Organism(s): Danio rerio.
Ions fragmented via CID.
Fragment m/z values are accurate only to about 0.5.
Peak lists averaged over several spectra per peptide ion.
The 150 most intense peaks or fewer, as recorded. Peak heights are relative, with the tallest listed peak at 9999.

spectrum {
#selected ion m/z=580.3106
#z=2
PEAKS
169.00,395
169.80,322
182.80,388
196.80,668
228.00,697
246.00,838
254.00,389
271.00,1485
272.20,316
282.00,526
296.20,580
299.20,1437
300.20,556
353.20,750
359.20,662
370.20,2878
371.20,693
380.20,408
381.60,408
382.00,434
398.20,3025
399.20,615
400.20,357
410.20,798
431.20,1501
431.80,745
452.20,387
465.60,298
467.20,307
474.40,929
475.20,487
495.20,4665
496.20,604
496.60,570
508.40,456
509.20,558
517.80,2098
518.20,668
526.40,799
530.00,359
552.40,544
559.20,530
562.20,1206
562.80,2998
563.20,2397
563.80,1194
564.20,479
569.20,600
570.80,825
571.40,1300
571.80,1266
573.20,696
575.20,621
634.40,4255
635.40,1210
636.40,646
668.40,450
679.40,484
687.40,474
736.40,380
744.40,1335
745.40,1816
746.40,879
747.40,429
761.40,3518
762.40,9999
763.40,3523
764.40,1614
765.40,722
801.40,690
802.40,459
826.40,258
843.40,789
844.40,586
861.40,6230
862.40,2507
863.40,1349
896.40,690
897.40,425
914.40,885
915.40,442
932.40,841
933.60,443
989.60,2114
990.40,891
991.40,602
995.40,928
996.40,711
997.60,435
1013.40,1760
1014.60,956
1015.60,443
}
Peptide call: GLGAVQC[+57.0215]DLVK
Estimated probability: 99%
Not ruled out: none
PTMs: carbamidomethylation on C7; Cleavages seen: 9 of 10; Stretches of unproven order: G1-L2
Peak assignments:
mz,ion
762.40,y6
861.40,y7
495.20,y9++
634.40,y5
763.40,y6 isotope
398.20,b5
862.40,y7 isotope
989.60,y9
745.40,y6-NH3
1013.40,b10
431.20,y7++
299.20,b4
744.40,y6-H2O
571.40,prec-H2O++
635.40,y5 isotope
1014.60,b10 isotope
474.40,y4
995.40,b10-H2O
990.40,y9 isotope
914.40,b9
746.40,y6-NH3 isotope
932.40,y8
246.00,y2
526.40,b6
843.40,y7-H2O
801.40,b8
896.40,b9-H2O
359.20,y3
399.20,b5 isotope
509.20,b6-NH3
802.40,b8 isotope
508.40,b6-H2O
668.40,b7-H2O
933.60,y8 isotope
380.20,b5-H2O